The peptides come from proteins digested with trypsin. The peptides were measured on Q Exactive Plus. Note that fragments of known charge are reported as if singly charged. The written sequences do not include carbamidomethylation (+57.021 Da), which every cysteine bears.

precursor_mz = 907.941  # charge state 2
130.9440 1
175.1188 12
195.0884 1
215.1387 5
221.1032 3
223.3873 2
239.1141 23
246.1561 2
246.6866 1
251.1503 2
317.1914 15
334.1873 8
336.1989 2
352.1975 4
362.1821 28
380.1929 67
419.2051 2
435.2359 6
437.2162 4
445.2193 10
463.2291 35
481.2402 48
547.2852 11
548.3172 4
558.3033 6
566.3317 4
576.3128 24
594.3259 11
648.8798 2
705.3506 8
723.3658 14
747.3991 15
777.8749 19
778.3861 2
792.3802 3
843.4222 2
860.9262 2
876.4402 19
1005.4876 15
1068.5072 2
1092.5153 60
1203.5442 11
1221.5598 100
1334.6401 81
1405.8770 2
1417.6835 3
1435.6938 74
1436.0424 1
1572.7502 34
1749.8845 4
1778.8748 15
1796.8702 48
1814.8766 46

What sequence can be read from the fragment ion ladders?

Neutral mass 1813.867 Da (precursor m/z 907.941, 2+).

In the y series, reading runs from the C-terminus and begins at water plus a proton (19.018):
y1 175.1188: +156.1010 = R
y2 246.1561: +71.0373 = A
y3 317.1914: +71.0353 = A
y5 547.2852: +230.0938 = a mass that would fit E + T, or M + V
y7 747.3991: +200.1139 = a mass that would fit L/I + S, or T + V
y8 876.4402: +129.0411 = E
y9 1005.4876: +129.0474 = E
y10 1092.5153: +87.0277 = S
y11 1221.5598: +129.0445 = E
y12 1334.6401: +113.0803 = L/I
y13 1435.6938: +101.0537 = T
y14 1572.7502: +137.0564 = H
Step from the final y ion to the whole peptide (MH+): 242.12 = a mass that would fit E + L/I, or K + N

b series, read from the N-terminus, starting from a proton (1.007):
b? 380.1929: +379.1856 = an open gap
b? 481.2402: +101.0473 = T
b? 594.3259: +113.0857 = L/I
b? 723.3658: +129.0399 = E

These singly charged ions give only part of the sequence: <gap 242.12>HTLESEE<gap 200.1139><gap 230.0938>AAR. L is written for L/I.

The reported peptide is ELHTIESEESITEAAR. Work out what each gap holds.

The gap of 242.12 is EL, calculated 242.127.
The gap of 200.1139 is SI, calculated 200.116.
The gap of 230.0938 is TE, calculated 230.090.
Peptide mass: 1813.869 Da (calculated).

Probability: 0.99
Fragment assignments:
175.1188	y1
215.1387	a2
221.1032	internal-HT-H2O
239.1141	internal-HT
246.1561	y2
251.1503	internal-LH
317.1914	y3
352.1975	a3
362.1821	b3-H2O
380.1929	b3
463.2291	b4-H2O
481.2402	b4
547.2852	y5
566.3317	a5
576.3128	b5-H2O
594.3259	b5
705.3506	b6-H2O
723.3658	b6
747.3991	y7
777.8749	y14-H2O^2
792.3802	b7-H2O
843.4222	y15^2
876.4402	y8
1005.4876	y9
1092.5153	y10
1203.5442	y11-H2O
1221.5598	y11
1334.6401	y12
1417.6835	y13-H2O
1435.6938	y13
1572.7502	y14
1814.8766	prec